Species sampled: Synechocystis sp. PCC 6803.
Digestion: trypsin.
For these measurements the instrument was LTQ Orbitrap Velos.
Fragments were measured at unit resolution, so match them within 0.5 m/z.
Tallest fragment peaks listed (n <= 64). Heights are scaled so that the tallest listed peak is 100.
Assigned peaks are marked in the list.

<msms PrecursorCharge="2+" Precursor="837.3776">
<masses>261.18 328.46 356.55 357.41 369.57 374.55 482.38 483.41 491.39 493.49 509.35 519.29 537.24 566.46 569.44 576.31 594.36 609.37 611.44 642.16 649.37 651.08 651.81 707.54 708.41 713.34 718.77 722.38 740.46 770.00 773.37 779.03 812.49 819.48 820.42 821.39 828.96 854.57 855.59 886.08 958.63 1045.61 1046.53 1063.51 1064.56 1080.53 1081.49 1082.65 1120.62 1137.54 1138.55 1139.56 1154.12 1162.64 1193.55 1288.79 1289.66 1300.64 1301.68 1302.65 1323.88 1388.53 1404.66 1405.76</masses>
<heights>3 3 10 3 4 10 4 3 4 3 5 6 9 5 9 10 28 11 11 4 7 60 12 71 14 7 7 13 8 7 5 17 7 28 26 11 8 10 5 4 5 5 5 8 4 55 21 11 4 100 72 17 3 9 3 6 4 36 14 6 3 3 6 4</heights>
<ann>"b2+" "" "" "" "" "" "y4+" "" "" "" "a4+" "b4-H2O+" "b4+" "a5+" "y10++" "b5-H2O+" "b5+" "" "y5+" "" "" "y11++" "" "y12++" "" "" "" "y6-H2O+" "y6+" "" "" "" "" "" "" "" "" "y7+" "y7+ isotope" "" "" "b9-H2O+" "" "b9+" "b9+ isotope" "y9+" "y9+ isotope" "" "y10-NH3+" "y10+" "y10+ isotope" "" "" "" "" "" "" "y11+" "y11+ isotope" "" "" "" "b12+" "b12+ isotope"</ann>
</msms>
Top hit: EMLYGPENEELVNH [near certain]
Mods: none; Theoretical neutral mass: 1672.7403 Da; Mass error: +0.2 ppm; Intensity explained: 67%; Bonds covered: 9 of 13; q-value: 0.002; Precursor neutral mass: 1672.741 Da; Termini: one end was not made by the enzyme; Stretches of unproven order: E1-M2, P6-E7, L11-V12, N13-H14